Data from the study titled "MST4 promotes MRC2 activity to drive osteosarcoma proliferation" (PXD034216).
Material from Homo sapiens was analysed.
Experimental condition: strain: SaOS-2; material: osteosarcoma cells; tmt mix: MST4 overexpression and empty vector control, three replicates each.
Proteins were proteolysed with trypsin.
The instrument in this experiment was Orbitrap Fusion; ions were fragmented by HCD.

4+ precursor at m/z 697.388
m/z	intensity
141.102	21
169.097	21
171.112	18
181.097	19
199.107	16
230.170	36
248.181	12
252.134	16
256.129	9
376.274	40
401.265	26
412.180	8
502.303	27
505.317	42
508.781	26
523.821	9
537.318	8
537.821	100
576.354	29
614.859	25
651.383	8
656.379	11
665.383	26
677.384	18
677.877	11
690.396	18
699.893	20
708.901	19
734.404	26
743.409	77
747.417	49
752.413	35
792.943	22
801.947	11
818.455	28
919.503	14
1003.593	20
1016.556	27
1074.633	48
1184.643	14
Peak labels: 376.274 (y1 +K(+229.16)), 505.317 (y2 +E), 576.354 (y3 +A), 690.396 (y4 +N), 747.417 (y5 +G), 818.455 (y6 +A), 919.503 (y7 +T), 1016.556 (y8 +P), 508.781 (y8++), 1184.643 (y10 +PA), 401.265 (b3++ +(+229.16)-VK(+229.16)D), 1003.593 (b5 +MA), 502.303 (b5++), 1074.633 (b6 +A), 537.821 (b6++), 614.859 (b8++ +PG), 665.383 (b9++ +T), 708.901 (b10++ +S), 752.413 (b11++ +S), 801.947 (b12++ +V), 656.379 (b9-H2O++), 699.893 (b10-H2O++), 743.409 (b11-H2O++), 792.943 (b12-H2O++), 141.102 (internal AP-CO), 169.097 (internal AP), 171.112 (internal PT-CO), 181.097 (internal PT-H2O), 199.107 (internal PT), 256.129 (internal PGT), 230.170 (whole tag)
Likeliest peptide: (+229.16)-VK(+229.16)DMAAPGTSSVPAPTAGNAEK(+229.16) - 99%
PTMs: a TMT 6/10/11-plex tag on the N-terminus, a TMT 6/10/11-plex tag on K2 and a TMT 6/10/11-plex tag on K22
Matched intensity: 89%
Bond coverage: 16 of 21
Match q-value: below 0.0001
Protein's organism: Homo sapiens